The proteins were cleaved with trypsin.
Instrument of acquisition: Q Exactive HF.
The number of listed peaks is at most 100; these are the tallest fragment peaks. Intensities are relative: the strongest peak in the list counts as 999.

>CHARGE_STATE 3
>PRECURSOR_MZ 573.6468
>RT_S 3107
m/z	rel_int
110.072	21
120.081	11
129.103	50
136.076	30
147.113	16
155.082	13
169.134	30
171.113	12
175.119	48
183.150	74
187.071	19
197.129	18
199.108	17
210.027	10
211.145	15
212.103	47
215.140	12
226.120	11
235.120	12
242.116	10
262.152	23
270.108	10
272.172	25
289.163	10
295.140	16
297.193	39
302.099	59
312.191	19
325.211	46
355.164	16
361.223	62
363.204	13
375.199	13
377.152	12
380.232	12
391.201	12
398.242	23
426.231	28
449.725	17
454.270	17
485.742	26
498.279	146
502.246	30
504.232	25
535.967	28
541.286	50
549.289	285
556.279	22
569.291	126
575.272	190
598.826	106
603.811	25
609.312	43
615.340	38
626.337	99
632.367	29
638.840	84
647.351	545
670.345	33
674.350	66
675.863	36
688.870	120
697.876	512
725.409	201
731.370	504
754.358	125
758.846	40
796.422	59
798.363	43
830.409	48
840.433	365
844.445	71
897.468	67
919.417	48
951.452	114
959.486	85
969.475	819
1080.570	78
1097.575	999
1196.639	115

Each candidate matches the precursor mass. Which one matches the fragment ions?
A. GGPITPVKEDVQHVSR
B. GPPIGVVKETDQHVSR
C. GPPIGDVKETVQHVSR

A, sequence GGPITPVKEDVQHVSR.

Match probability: 99%
Fragment assignments:
| m/z | ion |
|---|---|
| 110.072 | Imm-H |
| 155.082 | int GP |
| 169.134 | int PV-CO |
| 171.113 | int TP-CO |
| 175.119 | y1+ |
| 183.150 | int PI-CO |
| 197.129 | int PV |
| 199.108 | int TP |
| 211.145 | int PI |
| 212.103 | b3+ |
| 215.140 | int IT |
| 262.152 | y2+ |
| 312.191 | int PIT |
| 361.223 | y3+ |
| 363.204 | y6++ |
| 398.242 | a5+ |
| 426.231 | b5+ |
| 454.270 | int PVKE |
| 498.279 | y4+ |
| 549.289 | y9++ |
| 569.291 | int PVKED |
| 598.826 | y10++ |
| 609.312 | y5-NH3+ |
| 626.337 | y5+ |
| 638.840 | y11-NH3++ |
| 647.351 | y11++ |
| 688.870 | y12-H2O++ |
| 697.876 | y12++ |
| 725.409 | y6+ |
| 840.433 | y7+ |
| 969.475 | y8+ |
| 1097.575 | y9+ |
| 1196.639 | y10+ |